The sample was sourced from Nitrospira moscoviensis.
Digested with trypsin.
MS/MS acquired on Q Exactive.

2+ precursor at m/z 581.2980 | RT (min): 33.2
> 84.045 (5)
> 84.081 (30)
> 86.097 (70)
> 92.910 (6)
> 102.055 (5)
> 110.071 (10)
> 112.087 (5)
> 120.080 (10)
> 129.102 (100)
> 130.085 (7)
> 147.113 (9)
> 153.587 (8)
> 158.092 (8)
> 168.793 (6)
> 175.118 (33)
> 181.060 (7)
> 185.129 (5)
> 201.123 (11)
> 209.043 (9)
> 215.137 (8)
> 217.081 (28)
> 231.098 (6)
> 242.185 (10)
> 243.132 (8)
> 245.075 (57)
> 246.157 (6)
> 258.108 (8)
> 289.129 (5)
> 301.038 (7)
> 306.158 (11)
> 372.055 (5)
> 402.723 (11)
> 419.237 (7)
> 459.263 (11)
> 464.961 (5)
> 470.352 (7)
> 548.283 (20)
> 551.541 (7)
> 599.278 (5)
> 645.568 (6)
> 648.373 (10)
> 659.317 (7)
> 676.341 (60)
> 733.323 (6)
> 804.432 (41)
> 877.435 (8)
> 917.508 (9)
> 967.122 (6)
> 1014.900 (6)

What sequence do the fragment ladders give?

With m/z 581.2980 and charge 2+, the precursor has a neutral mass of 1160.581 Da.

Reading the y ions from the C-terminus, with water plus a proton (19.018) as the start:
y1 175.118: +156.100 = R
y2 306.158: +131.040 = M
y3 419.237: +113.079 = L/I
y4 548.283: +129.046 = E
y5 676.341: +128.058 = Q
y6 804.432: +128.091 = K
MH+ minus the last y ion: 357.16 = a gap, left open

So far the sequence reads <357.16>KQELMR, with masses in place of the unread parts. L stands for leucine or isoleucine, which have the same mass.

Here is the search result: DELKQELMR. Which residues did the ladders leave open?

- DEL: calculated 357.154, observed 357.16
The whole peptide comes to 1160.586 Da, against 1160.581 measured.

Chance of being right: 99%
Annotated peaks: 84.045 imm(E-H2O), 84.081 imm(K-NH3), 86.097 imm(L/I), 102.055 imm(E), 112.087 imm(R-NH3), 158.092 y1-NH3, 175.118 y1, 215.137 int. EL-CO, 217.081 a2, 242.185 int. LK, 243.132 int. EL, 245.075 b2, 258.108 int. QE, 289.129 y2-NH3, 306.158 y2, 402.723 y6++, 419.237 y3, 459.263 y7++, 548.283 y4, 659.317 y5-NH3, 676.341 y5, 804.432 y6